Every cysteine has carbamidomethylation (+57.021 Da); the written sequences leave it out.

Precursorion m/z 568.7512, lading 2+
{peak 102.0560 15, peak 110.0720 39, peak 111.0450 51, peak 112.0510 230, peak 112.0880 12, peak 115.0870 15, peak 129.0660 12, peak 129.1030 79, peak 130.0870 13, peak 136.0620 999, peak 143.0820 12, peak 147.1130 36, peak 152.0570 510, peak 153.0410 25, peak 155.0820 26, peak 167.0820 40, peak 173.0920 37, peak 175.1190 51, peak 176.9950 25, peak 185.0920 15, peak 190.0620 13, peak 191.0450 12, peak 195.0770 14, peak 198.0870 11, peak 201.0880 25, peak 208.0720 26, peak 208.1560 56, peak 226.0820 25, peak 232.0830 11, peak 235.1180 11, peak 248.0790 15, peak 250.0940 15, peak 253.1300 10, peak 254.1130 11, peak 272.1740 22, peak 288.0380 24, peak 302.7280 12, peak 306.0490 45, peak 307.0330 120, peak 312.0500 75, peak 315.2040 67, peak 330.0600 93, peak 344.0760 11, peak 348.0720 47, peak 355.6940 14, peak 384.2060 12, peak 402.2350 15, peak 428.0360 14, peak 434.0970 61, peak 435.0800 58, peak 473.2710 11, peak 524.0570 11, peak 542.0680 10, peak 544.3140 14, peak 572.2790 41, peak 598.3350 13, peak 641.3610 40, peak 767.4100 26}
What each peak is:
147.1130,y_1
315.2040,y_3
402.2350,y_4
473.2710,y_5
544.3140,y_6
641.3610,y_7
201.0880,b_2
129.1030,y_1-H2O
130.0870,y_1-NH3
355.6940,y_8-H3PO4++
767.4100,y_9-H3PO4
384.2060,y_9-H3PO4++
254.1130,b_3-H2O
102.0560,a_1
173.0920,a_2
Candidate: EAAGS[+79.9663]PAASPAK, good
PTMs: phosphorylation on S5 | Elemental formula: C44H74N13O20P | Mass error: -2.8 ppm | Intensity explained: 12% | Bonds covered: 7 of 11 | Taxon: Neurospora crassa | Measured neutral mass: 1135.488 Da | Order not shown by the fragments: E1-A2, A3-S5, P10-A11

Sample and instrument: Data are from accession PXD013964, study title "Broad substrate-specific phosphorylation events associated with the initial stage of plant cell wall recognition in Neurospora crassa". The sample comes from Neurospora crassa. The proteins underwent trypsin digestion. Recorded on Q Exactive.